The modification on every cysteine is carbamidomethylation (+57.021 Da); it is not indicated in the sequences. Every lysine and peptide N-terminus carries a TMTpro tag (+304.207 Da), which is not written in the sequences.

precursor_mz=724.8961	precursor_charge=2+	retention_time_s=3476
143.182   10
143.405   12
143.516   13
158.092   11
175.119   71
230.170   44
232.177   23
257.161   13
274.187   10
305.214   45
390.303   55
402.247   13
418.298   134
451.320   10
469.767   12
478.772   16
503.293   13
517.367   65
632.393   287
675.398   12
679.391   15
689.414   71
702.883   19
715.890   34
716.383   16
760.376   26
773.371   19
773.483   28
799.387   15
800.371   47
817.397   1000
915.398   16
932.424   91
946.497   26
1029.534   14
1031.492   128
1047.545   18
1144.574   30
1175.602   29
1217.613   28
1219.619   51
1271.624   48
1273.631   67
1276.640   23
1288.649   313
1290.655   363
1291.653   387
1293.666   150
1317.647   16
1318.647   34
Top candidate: LVDGPCTQVR
Chance of being right: 99%
Modifications: only the fixed ones
Elemental formula: C55[13C]7H106N16[15N]2O19S
Monoisotopic mass: 1447.7778 Da
Precursor error: -0.1 ppm
Intensity explained: 56%
Cleavages seen: 8 of 9
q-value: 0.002
From protein: Large ribosomal subunit protein eL14 (RPL14, P50914)
Organism: Homo sapiens
Neutral mass: 1447.778 Da
Residues whose order the peaks leave open: P5-C6
Assignments: 175.119 y1+, 274.187 y2+, 402.247 y3+, 503.293 y4+, 760.376 y6+, 817.397 y7+, 932.424 y8+, 1031.492 y9+, 418.298 b1+, 517.367 b2+, 632.393 b3+, 689.414 b4+, 946.497 b6+, 1047.545 b7+, 1175.602 b8+, 158.092 y1-NH3+, 257.161 y2-NH3+, 799.387 y7-H2O+, 800.371 y7-NH3+, 915.398 y8-NH3+, 1029.534 b7-H2O+, 390.303 a1+, 715.890 p-H2O++, 716.383 p-NH3++, 305.214 whole tag

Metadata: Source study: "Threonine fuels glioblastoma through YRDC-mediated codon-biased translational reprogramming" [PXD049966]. The sample comes from Homo sapiens. Recorded for this sample: strain: GSC456; material: glioblastoma stem cells; health: glioblastoma; fraction: 04. Digestion protease: trypsin. The peptide ions were fragmented by HCD; the mass spectrometer was Orbitrap Fusion Lumos.